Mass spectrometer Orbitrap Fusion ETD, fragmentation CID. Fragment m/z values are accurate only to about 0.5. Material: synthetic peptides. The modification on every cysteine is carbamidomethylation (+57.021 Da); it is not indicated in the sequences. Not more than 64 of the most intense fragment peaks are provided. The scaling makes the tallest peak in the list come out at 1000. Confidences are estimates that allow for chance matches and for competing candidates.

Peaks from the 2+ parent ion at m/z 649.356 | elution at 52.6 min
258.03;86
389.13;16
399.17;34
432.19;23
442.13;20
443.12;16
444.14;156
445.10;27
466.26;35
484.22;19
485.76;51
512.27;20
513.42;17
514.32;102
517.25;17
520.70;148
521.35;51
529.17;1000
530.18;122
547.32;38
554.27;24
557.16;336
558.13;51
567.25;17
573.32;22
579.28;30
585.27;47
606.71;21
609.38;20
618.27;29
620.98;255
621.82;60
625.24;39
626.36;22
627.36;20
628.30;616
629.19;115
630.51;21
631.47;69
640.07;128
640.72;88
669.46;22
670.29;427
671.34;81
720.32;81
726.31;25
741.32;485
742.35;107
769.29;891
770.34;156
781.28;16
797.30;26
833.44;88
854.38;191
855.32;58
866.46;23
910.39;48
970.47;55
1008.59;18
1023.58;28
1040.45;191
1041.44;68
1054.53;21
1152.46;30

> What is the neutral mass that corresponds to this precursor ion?
Computed: 1296.697 Da. Method: (m/z − 1.00728) × 2.

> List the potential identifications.
1. AWWILVPAADR, probability 99%

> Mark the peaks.
| m/z | ion |
|---|---|
| 432.19 | y4 |
| 529.17 | y5 |
| 628.30 | y6 |
| 741.32 | y7 |
| 854.38 | y8 |
| 1040.45 | y9 |
| 520.70 | y9^2+ |
| 258.03 | b2 |
| 444.14 | b3 |
| 557.16 | b4 |
| 670.29 | b5 |
| 769.29 | b6 |
| 866.46 | b7 |
| 640.07 | precursor-H2O^2+ |
| 445.10 | b3 isotope |
| 530.18 | y5 isotope |
| 558.13 | b4 isotope |
| 629.19 | y6 isotope |
| 671.34 | b5 isotope |
| 742.35 | y7 isotope |
| 770.34 | b6 isotope |
| 855.32 | y8 isotope |
| 1041.44 | y9 isotope |

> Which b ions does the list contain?
b2, b3, b4, b5, b6 and b7.

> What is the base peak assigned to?
That peak, m/z 529.17, is y5: the last 5 residues (PAADR), charge 1+.